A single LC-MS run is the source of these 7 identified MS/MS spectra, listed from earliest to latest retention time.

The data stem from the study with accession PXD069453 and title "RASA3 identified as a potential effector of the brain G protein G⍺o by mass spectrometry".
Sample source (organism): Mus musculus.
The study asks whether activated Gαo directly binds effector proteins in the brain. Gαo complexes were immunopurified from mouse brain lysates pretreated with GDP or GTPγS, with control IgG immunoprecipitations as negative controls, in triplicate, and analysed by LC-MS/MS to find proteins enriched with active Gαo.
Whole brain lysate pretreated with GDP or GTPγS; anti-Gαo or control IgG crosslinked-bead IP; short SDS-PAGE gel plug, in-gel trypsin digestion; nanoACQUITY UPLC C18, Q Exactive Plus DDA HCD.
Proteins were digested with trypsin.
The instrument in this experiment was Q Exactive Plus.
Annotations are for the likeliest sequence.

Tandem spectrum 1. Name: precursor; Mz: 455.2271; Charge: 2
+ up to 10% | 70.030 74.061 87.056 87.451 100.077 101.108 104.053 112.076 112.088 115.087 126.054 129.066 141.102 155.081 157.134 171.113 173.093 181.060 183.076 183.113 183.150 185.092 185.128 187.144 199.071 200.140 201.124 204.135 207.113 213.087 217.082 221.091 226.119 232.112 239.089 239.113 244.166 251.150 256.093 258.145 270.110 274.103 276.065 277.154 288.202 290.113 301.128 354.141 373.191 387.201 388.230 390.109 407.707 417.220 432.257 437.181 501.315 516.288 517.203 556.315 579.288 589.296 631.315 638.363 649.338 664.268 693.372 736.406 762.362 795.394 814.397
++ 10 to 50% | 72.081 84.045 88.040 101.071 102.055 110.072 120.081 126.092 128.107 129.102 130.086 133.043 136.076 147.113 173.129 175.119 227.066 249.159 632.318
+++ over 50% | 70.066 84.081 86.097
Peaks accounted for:
- 147.113: y1 +K
- 556.315: y4 +YFV
- 693.372: y5 +H
- 217.082: b2 +DT
- 354.141: b3 +H
- 517.203: b4 +Y
- 664.268: b5 +F
- 129.102: y1-18
- 130.086: y1-17
- 199.071: b2-18
- 88.040: a1
- 72.081: V immonium
- 74.061: T immonium
- 84.081: K-17 immonium
- 101.108: K immonium
- 110.072: H immonium
- 120.081: F immonium
- 136.076: Y immonium
Candidate: DTHYFVK
How sure: fairly confident
Precursor mass error: +0.5 ppm

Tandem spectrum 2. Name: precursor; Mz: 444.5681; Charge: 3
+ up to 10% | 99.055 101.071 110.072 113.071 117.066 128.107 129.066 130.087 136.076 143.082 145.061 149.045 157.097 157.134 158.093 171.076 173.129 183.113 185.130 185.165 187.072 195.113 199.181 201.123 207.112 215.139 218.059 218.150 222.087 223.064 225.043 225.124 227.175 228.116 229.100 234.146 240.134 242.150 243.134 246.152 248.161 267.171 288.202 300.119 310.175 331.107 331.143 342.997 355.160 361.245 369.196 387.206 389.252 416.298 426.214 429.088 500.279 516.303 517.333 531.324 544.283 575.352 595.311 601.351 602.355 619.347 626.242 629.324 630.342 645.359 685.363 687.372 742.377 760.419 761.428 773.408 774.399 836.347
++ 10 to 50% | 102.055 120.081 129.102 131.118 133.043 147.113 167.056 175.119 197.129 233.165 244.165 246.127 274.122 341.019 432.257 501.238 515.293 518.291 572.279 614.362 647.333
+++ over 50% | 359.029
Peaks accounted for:
- 175.119: y1 +R
- 288.202: y2 +L
- 389.252: y3 +T
- 518.291: y4 +E
- 647.333: y5 +E
- 760.419: y6 +L
- 501.238: b4
- 572.279: b5 +A
- 685.363: b6 +L
- 158.093: y1-17
- 500.279: y4-18
- 629.324: y5-18
- 544.283: a5
- 101.071: Q immonium
- 102.055: E immonium
Candidate: SRQEALEETLR
How sure: fairly confident
Precursor mass error: -1.2 ppm

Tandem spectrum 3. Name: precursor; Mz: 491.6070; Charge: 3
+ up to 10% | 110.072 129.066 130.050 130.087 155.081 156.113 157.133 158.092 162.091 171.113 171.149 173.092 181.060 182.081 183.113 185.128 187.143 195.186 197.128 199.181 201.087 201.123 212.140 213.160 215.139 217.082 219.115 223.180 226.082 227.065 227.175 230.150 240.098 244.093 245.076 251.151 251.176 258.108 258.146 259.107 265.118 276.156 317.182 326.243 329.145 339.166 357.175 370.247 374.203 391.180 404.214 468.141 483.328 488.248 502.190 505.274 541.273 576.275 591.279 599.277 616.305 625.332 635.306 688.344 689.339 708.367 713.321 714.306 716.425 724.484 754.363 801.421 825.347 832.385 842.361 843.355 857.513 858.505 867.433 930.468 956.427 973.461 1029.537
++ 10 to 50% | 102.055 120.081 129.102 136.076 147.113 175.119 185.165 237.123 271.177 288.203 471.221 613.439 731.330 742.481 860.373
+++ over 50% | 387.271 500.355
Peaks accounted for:
- 175.119: y1 +R
- 288.203: y2 +I
- 387.271: y3 +V
- 500.355: y4 +L
- 613.439: y5 +I
- 742.481: y6 +E
- 857.513: y7 +D
- 230.150: b2 +KT
- 317.182: b3 +S
- 374.203: b4 +G
- 488.248: b5 +N
- 616.305: b6 +Q
- 731.330: b7 +D
- 860.373: b8 +E
- 973.461: b9 +I
- 158.092: y1-17
- 271.177: y2-17
- 370.247: y3-17
- 483.328: y4-17
- 212.140: b2-18
- 357.175: b4-17
- 471.221: b5-17
- 599.277: b6-17
- 713.321: b7-18
- 714.306: b7-17
- 842.361: b8-18
- 843.355: b8-17
- 956.427: b9-17
- 185.165: LV-28 internal
- 199.181: IL-28 internal
- 213.160: LV internal
- 217.082: DE-28 internal
- 227.065: DE-18 internal
- 227.175: IL internal
- 244.093: QD internal
- 245.076: DE internal
- 326.243: ILV internal
- 102.055: E immonium
Candidate: KTSGNQDEILVIR
How sure: confident
Precursor mass error: -0.2 ppm

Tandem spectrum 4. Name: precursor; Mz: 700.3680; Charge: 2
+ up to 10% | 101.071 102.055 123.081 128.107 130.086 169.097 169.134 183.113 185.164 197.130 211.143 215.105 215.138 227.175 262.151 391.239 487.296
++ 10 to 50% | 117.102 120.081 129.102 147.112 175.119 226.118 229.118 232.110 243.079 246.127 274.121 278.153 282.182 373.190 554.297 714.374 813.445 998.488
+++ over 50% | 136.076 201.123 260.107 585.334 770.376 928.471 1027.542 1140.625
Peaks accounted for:
- 175.119: y1 +R
- 585.334: y5
- 714.374: y6 +E
- 813.445: y7 +V
- 928.471: y8 +D
- 1027.542: y9 +V
- 1140.625: y10 +L
- 260.107: b2 +VC(+57.02)
- 373.190: b3 +L
- 232.110: a2
- 201.123: VE-28 internal
- 215.105: VD internal
- 229.118: VE internal
- 246.127: C(+57.02)L-28 internal
- 274.121: C(+57.02)L internal
- 102.055: E immonium
Candidate: VC(+57.02)LVDVEPEALR
How sure: confident
Precursor mass error: +2.7 ppm

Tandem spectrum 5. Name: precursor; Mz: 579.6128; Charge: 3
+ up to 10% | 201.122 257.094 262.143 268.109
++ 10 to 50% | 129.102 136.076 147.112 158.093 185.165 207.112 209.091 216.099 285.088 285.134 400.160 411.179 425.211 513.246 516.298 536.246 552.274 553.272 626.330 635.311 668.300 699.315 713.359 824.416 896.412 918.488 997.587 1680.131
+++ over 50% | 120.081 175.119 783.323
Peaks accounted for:
- 175.119: y1 +R
- 425.211: y3 +YS
- 553.272: y4 +Q
- 668.300: y5 +D
- 783.323: y6 +D
- 896.412: y7 +L
- 285.134: b2 +FH
- 400.160: b3 +D
- 513.246: b4 +L
- 626.330: b5 +L
- 713.359: b6 +S
- 158.093: y1-17
- 536.246: y4-17
- 201.122: LS internal
- 216.099: SQ internal
- 120.081: F immonium
- 136.076: Y immonium
Candidate: FHDLLSQLDDQYSR
How sure: confident
Precursor mass error: +0.0 ppm

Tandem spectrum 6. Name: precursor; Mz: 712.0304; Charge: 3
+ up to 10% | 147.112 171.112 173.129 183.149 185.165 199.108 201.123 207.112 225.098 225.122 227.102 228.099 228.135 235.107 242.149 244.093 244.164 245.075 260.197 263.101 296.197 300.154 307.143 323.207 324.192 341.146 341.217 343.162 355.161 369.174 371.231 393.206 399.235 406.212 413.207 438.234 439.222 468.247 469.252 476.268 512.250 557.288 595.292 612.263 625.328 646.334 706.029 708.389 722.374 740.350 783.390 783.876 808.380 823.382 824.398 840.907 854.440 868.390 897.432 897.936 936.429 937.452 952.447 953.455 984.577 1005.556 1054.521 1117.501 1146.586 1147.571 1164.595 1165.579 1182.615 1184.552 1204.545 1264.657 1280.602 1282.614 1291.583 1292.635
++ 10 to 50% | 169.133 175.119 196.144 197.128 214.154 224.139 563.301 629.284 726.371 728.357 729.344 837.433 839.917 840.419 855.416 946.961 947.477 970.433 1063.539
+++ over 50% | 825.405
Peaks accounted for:
- 175.119: y1 +R
- 469.252: y3 +FF
- 629.284: y4 +C(+57.02)
- 728.357: y5 +V
- 825.405: y6 +P
- 413.207: y6^2
- 953.455: y7 +Q
- 1054.521: y8 +T
- 1280.602: y10 +PE
- 783.390: y12^2 +RE
- 839.917: y13^2 +I
- 897.432: y14^2 +D
- 946.961: y15^2 +V
- 242.149: b2 +QL
- 341.217: b3 +V
- 476.268: b8^2
- 612.263: y4-17
- 808.380: y6-17
- 936.429: y7-17
- 224.139: b2-18
- 225.122: b2-17
- 323.207: b3-18
- 324.192: b3-17
- 438.234: b4-18
- 439.222: b4-17
- 837.433: b7-17
- 1063.539: b9-17
- 1164.595: b10-17
- 1292.635: b11-17
- 646.334: b11-18^2
- 824.398: b14-18^2
- 897.936: b15-18^2
- 214.154: a2
- 706.029: p-18^3
- 169.133: PV-28 internal
- 197.128: PV internal
- 199.108: EP-28 internal
- 227.102: EP internal
- 399.235: IRE internal
- 840.419: y13^2 isotope
Candidate: QLVDIREPETQPVC(+57.02)FFR
How sure: confident
Precursor mass error: +0.8 ppm

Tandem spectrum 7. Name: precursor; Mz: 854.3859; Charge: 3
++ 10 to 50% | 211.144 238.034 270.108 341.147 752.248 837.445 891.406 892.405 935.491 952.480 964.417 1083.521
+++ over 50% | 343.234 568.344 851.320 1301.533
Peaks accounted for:
- 343.234: y3 +PVK
- 568.344: y6 +PGA
- 837.445: y9 +GPD
- 952.480: y10 +D
- 1083.521: y11 +M
- 752.248: b6
- 851.320: b7 +V
- 964.417: b8 +L
- 270.108: DGP internal
- 341.147: DPGA internal
Candidate: DPC(+57.02)SYEVLQASDIMDGPDPGAPVK
How sure: fairly confident
Precursor mass error: -4.0 ppm